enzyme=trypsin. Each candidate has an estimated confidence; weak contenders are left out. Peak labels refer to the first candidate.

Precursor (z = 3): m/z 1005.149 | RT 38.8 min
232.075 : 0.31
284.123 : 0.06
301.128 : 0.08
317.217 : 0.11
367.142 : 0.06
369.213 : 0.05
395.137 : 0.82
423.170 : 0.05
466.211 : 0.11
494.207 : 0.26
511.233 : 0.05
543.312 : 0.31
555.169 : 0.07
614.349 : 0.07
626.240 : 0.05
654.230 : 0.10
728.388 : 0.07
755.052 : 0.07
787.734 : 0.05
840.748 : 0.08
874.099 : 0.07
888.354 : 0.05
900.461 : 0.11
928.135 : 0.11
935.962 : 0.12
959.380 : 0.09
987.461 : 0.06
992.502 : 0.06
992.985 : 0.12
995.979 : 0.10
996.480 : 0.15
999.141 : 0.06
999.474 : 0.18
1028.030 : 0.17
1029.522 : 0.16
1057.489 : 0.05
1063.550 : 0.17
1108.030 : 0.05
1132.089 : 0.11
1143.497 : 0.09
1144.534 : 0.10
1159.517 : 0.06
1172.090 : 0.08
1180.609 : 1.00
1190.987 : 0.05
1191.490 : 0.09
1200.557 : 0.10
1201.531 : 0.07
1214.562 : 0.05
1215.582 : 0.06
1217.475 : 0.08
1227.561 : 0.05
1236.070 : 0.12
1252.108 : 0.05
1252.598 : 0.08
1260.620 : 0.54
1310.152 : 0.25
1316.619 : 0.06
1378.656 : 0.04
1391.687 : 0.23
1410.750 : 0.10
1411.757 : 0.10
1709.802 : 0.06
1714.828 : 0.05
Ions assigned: y3 +GIK at 317.22; y5 +PE at 543.31; y6 +A at 614.35; y7 +N at 728.39; y9 +TA at 900.46; y10 +E at 1029.52; y11 +D at 1144.53; y12 +A at 1215.58; y13 +T at 1316.62; y17 at 1714.83; y18^2+ +R at 935.96; y19^2+ +I at 992.50; y20^2+ +A at 1028.03; y21^2+ +A at 1063.55; y22^2+ +H at 1132.09; y23^2+ +P at 1180.61; y24^2+ +C[Carbamidomethyl] at 1260.62; y25^2+ +V at 1310.15; y26^2+ +Y at 1391.69; b2 +C[Carbamidomethyl]A at 232.08; b3 +Y at 395.14; b4 +V at 494.21; b5 +C[Carbamidomethyl] at 654.23; b7 +PH at 888.35; b8 +A at 959.38; b10 +AI at 1143.50; b19^2+ at 1057.49; b20^2+ +T at 1108.03; b22^2+ +AN at 1200.56; b23^2+ +A at 1236.07; y23-17^2+ at 1172.09; y24-17^2+ at 1252.11; b12-18 at 1378.66; b23-17^2+ at 1227.56; a3 at 367.14; a4 at 466.21; a5 at 626.24; p-18^3+ at 999.14; p-17^3+ at 999.47; int(PEG) at 284.12; int(YVC[Carbamidomethyl]) at 423.17
Peptide: C[Carbamidomethyl]AYVC[Carbamidomethyl]PHAAIRPVAMTADETANAPEGIK
Confidence in the match: confident, 99%
Modified residues: carbamidomethylation on C1 and carbamidomethylation on C5
Chemical formula: C128H205N37O41S3
Calculated monoisotopic mass: 3012.4256 Da
Backbone bonds with an ion: 20 of 27
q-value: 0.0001
Measured neutral mass: 3012.425 Da
Order taken from the database: C1-A2, P12-M15, P24-E25, G26-K28